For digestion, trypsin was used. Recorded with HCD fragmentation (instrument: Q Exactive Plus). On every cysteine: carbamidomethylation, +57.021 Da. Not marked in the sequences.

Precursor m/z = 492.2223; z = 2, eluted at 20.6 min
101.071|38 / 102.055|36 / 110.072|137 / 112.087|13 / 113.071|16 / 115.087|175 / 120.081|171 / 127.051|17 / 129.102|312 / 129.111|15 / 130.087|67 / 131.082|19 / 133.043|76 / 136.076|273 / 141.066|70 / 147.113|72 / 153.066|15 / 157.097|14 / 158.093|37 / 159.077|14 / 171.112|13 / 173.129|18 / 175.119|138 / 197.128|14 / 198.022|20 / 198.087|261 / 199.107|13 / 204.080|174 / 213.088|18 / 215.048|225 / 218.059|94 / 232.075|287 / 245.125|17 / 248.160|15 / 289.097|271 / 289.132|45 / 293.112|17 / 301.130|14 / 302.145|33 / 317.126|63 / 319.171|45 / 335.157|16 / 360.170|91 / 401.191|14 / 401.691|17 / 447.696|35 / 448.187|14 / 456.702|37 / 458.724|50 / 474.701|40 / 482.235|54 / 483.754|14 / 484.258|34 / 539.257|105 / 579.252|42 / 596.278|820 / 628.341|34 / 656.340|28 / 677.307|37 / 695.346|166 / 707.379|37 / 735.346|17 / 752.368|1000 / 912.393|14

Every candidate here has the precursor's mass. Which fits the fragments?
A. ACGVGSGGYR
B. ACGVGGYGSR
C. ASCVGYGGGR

Option: B; peptide: ACGVGGYGSR.

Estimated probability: 0.99
Fragment ions: 112.087 [imm. R-NH3]; 129.102 [GV-CO internal]; 133.043 [imm. C(cam)]; 136.076 [imm. Y]; 157.097 [GV internal]; 158.093 [y1-NH3]; 175.119 [y1]; 204.080 [a2]; 218.059 [CG internal]; 232.075 [b2]; 245.125 [y2-NH3]; 289.097 [b3]; 302.145 [y3-NH3]; 317.126 [CGV internal]; 319.171 [y3]; 447.696 [y9-H2O++]; 448.187 [y9-NH3++]; 456.702 [y9++]; 482.235 [y4]; 539.257 [y5]; 579.252 [y6-NH3]; 596.278 [y6]; 695.346 [y7]; 735.346 [y8-NH3]; 752.368 [y8]; 912.393 [y9]